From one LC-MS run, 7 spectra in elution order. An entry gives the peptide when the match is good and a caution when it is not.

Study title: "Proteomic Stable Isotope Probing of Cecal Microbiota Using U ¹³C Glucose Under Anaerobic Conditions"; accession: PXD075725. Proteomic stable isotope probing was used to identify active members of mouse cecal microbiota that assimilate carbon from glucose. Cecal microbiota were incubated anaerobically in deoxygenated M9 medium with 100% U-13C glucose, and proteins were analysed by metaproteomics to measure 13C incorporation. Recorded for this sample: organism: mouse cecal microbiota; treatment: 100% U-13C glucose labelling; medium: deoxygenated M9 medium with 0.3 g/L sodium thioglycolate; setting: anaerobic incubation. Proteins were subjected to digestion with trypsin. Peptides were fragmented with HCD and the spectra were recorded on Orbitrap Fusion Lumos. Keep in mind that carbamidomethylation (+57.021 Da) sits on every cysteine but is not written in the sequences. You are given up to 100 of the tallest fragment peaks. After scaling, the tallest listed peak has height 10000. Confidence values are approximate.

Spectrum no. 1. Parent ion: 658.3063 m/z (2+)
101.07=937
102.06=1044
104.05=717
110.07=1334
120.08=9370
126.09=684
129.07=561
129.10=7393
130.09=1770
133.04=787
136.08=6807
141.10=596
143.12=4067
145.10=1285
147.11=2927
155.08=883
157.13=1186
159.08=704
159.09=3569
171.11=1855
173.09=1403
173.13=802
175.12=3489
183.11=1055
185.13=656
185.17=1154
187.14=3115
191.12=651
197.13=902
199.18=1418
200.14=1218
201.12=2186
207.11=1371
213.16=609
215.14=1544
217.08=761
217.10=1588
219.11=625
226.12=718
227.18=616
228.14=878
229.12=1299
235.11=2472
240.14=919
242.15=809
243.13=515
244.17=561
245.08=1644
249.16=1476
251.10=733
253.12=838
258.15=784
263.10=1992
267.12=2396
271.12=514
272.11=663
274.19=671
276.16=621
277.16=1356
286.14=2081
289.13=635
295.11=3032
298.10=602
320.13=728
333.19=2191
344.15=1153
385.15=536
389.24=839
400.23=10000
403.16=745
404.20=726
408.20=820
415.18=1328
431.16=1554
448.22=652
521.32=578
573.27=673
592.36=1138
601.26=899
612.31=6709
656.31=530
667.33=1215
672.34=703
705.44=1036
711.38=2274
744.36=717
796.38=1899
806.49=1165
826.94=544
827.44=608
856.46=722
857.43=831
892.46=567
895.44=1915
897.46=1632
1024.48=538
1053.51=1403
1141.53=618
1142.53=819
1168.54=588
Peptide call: not identified

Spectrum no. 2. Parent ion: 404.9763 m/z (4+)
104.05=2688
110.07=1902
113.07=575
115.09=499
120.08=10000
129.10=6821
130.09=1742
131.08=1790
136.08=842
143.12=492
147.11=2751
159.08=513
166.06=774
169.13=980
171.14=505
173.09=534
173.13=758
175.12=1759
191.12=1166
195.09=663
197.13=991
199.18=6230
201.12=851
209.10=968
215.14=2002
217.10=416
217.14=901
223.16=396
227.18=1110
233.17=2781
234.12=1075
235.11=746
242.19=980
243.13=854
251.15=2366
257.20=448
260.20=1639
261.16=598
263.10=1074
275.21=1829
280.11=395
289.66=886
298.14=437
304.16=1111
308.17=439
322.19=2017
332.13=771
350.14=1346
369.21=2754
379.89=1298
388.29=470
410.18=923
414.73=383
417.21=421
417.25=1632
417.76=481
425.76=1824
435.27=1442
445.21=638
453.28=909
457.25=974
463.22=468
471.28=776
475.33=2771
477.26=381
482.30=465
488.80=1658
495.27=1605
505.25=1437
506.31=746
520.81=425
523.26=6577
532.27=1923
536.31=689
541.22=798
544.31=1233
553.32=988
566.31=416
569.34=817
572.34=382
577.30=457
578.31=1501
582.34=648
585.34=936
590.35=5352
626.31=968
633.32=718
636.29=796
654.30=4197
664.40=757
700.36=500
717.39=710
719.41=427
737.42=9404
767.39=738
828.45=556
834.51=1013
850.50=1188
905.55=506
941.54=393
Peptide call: IHGTGGMLIFDSLKK
Estimated probability: 0.99
Fragment annotation: immonium F 120.08, y6 737.42, y1-H2O 129.10, b6 523.26, int(LI-CO) 199.18, y5 590.35, b7 654.30, int(IF-CO) 233.17, y4 475.33, y6^2 369.21, y1 147.11, immonium M 104.05, b2 251.15, immonium H 110.07, y2 275.21, y7^2 425.76, int(GT-CO) 131.08, y1-NH3 130.09, y7-NH3^2 417.25, a6 495.27, b6-H2O 505.25, int(FDS) 350.14, y7 850.50, int(LI) 227.18, int(FD) 263.10, int(LK) 242.19, a7 626.31, int(SL) 201.12, b7-H2O 636.29, int(FDS-H2O) 332.13, int(SL-CO) 173.13, int(FD-CO) 235.11, b8 767.39, int(HG) 195.09, int(IF) 261.16, int(GT) 159.08, y3 388.29, int(IFDS) 463.22, y8^2 482.30, y2-H2O 257.20, b3 308.17, y6-H2O 719.41, a2 223.16, y5-H2O 572.34

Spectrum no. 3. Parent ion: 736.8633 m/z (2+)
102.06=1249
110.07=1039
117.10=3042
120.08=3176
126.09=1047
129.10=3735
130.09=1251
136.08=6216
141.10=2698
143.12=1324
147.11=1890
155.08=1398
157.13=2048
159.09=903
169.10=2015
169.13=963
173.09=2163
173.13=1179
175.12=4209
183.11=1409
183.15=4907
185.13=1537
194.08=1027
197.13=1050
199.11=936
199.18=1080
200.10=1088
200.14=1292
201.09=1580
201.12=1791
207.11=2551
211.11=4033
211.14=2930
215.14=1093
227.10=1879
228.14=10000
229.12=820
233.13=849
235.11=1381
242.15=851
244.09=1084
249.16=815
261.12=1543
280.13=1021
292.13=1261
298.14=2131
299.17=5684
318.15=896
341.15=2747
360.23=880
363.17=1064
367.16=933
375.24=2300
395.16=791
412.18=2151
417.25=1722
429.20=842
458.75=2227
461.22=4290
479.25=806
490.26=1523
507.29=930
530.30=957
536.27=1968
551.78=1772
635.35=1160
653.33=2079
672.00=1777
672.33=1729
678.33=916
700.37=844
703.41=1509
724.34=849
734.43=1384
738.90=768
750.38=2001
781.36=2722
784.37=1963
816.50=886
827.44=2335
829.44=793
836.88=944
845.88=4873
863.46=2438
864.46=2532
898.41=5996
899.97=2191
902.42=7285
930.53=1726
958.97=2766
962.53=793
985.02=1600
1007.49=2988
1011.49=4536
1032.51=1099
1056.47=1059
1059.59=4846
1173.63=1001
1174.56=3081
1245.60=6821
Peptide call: VQAYLNMYDVTR
Estimated probability: 0.99
Fragment annotation: b2 228.14, y10 1245.60, immonium Y 136.08, y7 898.41, b3 299.17, y8 1011.49, y1 175.12, b2-NH3 211.11, y9 1174.56, y3 375.24, y5 653.33, y6 784.37, b6-NH3 672.33, y4 490.26, a2 200.14, int(QAY) 363.17, y11-H2O^2 678.33

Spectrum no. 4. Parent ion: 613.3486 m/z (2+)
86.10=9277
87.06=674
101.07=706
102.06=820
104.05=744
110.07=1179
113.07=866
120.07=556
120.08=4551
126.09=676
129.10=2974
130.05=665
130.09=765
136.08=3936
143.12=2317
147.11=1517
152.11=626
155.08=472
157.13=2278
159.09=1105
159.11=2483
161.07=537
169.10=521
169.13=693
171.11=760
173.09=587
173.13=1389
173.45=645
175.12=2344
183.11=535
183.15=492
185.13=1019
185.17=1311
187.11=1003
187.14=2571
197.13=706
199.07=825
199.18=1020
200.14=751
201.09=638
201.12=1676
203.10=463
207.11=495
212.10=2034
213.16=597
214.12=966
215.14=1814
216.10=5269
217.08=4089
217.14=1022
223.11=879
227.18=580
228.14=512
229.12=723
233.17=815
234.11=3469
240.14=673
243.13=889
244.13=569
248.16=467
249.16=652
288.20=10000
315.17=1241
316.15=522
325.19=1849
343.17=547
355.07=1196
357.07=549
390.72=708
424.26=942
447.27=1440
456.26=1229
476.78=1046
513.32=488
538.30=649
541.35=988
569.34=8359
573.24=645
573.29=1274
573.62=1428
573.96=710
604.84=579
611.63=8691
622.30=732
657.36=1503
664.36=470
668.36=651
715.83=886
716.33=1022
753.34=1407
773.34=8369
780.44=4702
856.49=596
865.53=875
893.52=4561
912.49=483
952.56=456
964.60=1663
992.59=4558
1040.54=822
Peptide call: RADLIPNLVNT
Estimated probability: 0.99
Fragment annotation: immonium L/I 86.10, b5 569.34, y2-H2O 216.10, b7 780.44, b8 893.52, b9 992.59, y2-NH3 217.08, y2 234.11, b6-NH3^2 325.19, a9 964.60, y6 657.36, b8^2 447.27, y3-H2O 315.17, b4 456.26, a5 541.35, int(PNLV) 424.26, a8 865.53, y1-H2O 102.06, b7^2 390.72, immonium N 87.06, int(PNLVN) 538.30, parent-NH3^2 604.84, y1 120.07, b3 343.17, y3-NH3 316.15

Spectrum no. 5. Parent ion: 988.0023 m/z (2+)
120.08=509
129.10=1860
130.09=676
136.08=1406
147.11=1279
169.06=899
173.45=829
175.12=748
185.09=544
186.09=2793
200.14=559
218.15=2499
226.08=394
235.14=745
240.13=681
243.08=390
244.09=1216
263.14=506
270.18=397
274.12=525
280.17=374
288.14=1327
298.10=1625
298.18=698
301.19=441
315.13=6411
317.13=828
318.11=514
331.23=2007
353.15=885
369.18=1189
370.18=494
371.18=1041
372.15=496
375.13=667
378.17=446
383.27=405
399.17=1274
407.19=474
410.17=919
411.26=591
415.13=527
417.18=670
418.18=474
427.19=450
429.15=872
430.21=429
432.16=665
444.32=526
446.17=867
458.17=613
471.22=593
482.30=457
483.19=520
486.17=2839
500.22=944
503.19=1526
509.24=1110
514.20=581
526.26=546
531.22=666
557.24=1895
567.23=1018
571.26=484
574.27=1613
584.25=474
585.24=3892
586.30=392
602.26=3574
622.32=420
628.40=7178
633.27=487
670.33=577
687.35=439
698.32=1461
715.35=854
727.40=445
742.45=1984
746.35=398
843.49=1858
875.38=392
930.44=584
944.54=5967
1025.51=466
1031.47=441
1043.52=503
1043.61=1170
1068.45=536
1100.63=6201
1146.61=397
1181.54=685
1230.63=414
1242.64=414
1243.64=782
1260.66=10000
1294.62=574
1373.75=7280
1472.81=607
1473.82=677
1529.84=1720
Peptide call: unknown

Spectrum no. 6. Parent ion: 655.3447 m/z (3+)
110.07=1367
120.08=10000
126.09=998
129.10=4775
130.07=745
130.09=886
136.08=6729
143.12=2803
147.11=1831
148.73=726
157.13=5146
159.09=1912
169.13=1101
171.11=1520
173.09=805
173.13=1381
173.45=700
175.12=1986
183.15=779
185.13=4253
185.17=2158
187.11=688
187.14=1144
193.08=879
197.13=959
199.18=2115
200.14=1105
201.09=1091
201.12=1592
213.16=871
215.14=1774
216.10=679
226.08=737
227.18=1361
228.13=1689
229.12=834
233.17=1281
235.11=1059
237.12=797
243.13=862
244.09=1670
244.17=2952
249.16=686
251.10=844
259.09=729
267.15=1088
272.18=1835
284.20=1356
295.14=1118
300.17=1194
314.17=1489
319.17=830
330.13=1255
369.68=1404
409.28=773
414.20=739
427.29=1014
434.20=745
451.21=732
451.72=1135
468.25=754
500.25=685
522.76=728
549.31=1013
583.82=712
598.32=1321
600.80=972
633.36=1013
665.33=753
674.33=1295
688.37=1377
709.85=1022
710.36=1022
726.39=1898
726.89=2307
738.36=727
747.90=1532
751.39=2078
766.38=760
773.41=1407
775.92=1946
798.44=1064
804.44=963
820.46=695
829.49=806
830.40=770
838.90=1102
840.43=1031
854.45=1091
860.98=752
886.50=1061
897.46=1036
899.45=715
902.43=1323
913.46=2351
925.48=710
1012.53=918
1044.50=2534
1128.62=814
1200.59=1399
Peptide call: GLNEVDAVQLAHALVN[Deamidated]GSR
Estimated probability: 0.90
Fragment annotation: a2 143.12, y14^2 M+1 726.89, y1 175.12, y15^2 775.92, y14^2 726.39, b2 171.11, immonium H 110.07, y8 854.45, b3-H2O 267.15, y17^2 897.46, y16^2 840.43, y12^2 633.36, y3 319.17, y4 434.20, b4 414.20, y11^2 583.82, y9 925.48

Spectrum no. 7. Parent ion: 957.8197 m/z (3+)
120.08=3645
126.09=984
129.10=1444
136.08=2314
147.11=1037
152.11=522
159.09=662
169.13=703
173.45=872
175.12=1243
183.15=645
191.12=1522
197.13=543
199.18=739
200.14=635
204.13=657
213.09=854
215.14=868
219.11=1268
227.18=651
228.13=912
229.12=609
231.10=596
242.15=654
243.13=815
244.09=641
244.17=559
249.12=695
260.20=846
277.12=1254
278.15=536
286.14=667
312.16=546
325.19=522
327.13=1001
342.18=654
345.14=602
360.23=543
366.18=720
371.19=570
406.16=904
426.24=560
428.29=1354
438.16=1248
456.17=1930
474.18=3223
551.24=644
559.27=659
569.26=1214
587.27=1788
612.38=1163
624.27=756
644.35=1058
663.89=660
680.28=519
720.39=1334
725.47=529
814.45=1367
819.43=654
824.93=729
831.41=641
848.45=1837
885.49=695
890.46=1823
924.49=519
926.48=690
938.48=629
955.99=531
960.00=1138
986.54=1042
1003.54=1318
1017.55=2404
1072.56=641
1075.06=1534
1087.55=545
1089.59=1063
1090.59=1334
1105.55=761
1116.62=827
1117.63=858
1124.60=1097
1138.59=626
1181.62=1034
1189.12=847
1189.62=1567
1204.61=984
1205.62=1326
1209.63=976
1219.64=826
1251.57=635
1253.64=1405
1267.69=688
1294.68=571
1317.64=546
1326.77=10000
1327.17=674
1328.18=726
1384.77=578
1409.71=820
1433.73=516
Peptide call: AFFEEVDPAAVSDKALYGIGAPFTDLK
Estimated probability: 0.90
Fragment annotation: immonium F 120.08, y20^2 1017.55, immonium Y 136.08, y8 848.45, y23^2 M+1 1189.62, y21^2 1075.06, a2 191.12, y1-H2O 129.10, y24^2 1253.64, y6 720.39, b2 219.11, y22^2 1124.60, y1 147.11, y11 1181.62, int(GIG) 228.13, int(FEE) 406.16, y23^2 1189.12, y2 260.20, b5 624.27, b3 366.18, y25^2 1327.17, int(AAV) 242.15, int(PAAVS) 426.24, int(VDP) 312.16